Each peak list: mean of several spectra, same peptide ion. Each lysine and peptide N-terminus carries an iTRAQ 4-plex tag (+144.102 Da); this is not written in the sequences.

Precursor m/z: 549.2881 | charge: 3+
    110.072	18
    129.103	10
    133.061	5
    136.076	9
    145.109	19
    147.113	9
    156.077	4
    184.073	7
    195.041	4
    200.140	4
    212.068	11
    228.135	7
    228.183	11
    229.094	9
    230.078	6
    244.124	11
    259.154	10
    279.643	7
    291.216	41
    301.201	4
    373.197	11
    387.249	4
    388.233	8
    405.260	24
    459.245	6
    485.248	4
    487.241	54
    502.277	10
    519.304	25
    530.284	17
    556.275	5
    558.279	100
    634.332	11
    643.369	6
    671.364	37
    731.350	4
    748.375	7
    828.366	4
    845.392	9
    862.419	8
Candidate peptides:
1) NNNAIINNDNNK: almost certain, 99%
Modified residues: only the fixed ones
Elemental formula: C61[13C]6H112N22[15N]2O24
Monoisotopic mass: 1644.8423 Da
Bonds covered: 11 of 11
Stretches of unproven order: none
Ion assignments:
m/z 145.109: tag ion
m/z 200.140: int. IN-28
m/z 228.135: int. IN
m/z 229.094: int. NN
m/z 230.078: int. ND
m/z 259.154: b1
m/z 291.216: y1
m/z 373.197: b2
m/z 387.249: y2-18
m/z 388.233: y2-17
m/z 405.260: y2
m/z 459.245: a3
m/z 487.241: b3
m/z 502.277: y3-17
m/z 519.304: y3
m/z 530.284: a4
m/z 558.279: b4
m/z 634.332: y4
m/z 643.369: a5
m/z 671.364: b5
m/z 731.350: y5-17
m/z 748.375: y5
m/z 845.392: y6-17
m/z 862.419: y6

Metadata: In terms of species, the sample is from Plasmodium falciparum. The data were collected using HCD fragmentation.